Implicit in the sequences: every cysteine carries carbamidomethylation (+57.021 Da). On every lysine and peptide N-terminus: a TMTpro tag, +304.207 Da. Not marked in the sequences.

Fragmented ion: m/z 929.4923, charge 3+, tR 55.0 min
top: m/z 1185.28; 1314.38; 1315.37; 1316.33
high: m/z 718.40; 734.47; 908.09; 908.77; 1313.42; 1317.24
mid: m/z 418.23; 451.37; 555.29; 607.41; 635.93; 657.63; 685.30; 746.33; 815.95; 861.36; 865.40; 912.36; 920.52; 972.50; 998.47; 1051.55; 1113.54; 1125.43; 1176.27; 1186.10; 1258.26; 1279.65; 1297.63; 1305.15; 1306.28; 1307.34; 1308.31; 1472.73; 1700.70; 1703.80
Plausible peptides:
#1 LGPLSAEGTTGLAPAGQTSEESRPR | fairly high
PTMs: only the fixed ones
Mass error: +0.7 ppm
Order not shown by the fragments: G2-L4, S5-E7, G8-A13, P14-R23, P24-R25
Ion assignments: 418.23 b1, 657.63 y12++, 685.30 b4, 908.09 y18++, 972.50 b7 or y19++, 998.47 b19-H2O++, 1051.55 y21++, 1176.27 y24-H2O++, 1185.28 y24++, 1258.26 b23++, 1297.63 b24-H2O++ or y12-NH3, 1314.38 y12, 1472.73 b13

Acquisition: Species: Homo sapiens. Recorded for this sample: material: retina (macular punch inferior to fovea); mixed in multiplex: post-mortem interval 12 h and 18 h, 7 donors; fraction: high pH fraction 23% acetonitrile. Protease used: trypsin. The spectra come from Orbitrap Eclipse, and fragmentation was by CID. Low-resolution MS/MS; allow 0.5 m/z on fragment masses.